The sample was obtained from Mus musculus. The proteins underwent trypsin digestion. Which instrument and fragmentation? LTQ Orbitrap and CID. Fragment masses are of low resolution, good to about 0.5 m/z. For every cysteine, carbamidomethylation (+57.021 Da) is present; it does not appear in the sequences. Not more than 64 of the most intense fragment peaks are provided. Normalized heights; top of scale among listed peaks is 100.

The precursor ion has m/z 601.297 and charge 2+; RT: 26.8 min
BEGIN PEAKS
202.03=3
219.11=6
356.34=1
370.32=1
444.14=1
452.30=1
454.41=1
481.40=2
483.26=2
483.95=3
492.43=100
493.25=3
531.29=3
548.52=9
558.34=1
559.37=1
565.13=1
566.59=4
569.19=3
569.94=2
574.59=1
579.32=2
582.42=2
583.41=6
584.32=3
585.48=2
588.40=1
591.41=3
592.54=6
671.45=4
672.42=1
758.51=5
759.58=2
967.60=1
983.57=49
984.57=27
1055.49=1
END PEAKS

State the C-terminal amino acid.
Lysine, written K.

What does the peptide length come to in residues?
Peptide length = 11 residues.

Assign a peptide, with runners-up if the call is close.
AM[Oxidation]PQSPENIAK (confident)

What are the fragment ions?
219.11 -> b2+; 492.43 -> y9++; 531.29 -> b5+; 592.54 -> precursor-H2O++; 671.45 -> y6+; 672.42 -> y6+ isotope; 758.51 -> y7+; 759.58 -> y7+ isotope; 983.57 -> y9+; 1055.49 -> b10+

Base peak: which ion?
m/z 492.43 = y9++; the last 9 residues (PQSPENIAK), charge 2+.

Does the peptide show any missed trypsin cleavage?
Count: 0.

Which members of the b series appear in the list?
b2, b5 and b10.

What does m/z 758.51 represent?
m/z 758.51 is due to y7+, that is, the last 7 residues (SPENIAK), charge 1+.